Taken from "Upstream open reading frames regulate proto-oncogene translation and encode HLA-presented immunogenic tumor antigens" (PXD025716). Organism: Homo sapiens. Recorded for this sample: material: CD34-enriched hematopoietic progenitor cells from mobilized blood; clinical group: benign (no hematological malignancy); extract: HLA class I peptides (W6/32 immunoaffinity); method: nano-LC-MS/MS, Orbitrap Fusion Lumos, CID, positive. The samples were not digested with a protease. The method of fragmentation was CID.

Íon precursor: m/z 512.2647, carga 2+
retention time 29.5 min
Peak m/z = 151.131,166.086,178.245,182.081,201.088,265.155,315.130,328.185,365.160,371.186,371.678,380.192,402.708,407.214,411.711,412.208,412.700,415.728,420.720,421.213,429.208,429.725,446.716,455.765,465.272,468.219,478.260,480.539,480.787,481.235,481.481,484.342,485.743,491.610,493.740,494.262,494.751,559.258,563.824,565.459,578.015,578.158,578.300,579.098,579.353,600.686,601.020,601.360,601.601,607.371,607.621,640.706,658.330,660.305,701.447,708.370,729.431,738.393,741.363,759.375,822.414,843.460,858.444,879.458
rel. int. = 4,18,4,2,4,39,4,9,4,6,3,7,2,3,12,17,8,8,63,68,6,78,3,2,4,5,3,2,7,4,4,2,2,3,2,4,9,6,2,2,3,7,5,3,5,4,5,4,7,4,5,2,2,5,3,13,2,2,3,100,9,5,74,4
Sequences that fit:
* SRNSNTVVF, confident
Chemical formula: C43H70N14O15
Calculated mass: 1022.5145 Da
Precursor mass error: +0.3 ppm
Bonds covered: 4 of 8
Source protein: TOX high mobility group box family member 4 (TOX4, O94842)
Location: 611-619
Protein's organism: Homo sapiens
Measured neutral mass: 1022.515 Da
Residues the ladder does not order: S1-N5
Peak assignments: 166.09 y1, 265.16 y2, 465.27 y4, 559.26 b5, 660.31 b6, 759.38 b7, 380.19 b7²⁺, 858.44 b8, 429.73 b8²⁺, 741.36 b7-H2O, 371.19 b7-H2O²⁺, 371.68 b7-NH3²⁺, 420.72 b8-H2O²⁺, 421.21 b8-NH3²⁺